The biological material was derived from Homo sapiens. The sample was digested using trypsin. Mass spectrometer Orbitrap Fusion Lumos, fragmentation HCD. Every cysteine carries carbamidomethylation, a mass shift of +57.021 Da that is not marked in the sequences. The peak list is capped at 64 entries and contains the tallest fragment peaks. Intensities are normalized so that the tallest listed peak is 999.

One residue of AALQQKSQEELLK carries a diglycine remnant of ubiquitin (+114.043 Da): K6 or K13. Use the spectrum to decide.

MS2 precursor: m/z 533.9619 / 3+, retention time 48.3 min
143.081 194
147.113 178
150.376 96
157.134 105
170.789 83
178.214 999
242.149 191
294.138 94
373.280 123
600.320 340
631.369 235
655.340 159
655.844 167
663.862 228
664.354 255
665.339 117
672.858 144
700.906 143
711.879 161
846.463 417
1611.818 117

Modified at K6: AALQQK(gg)SQEELLK. Ion(s) y1 at 147.113, y5 at 631.369 and y7 at 846.463: match for K6, no match for K13.

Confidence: very strong, 99%
Matched peaks:
147.113,y1
373.280,y3
631.369,y5
846.463,y7
672.858,y10 2+
143.081,b2
600.320,y9-NH3 2+
242.149,int. LQ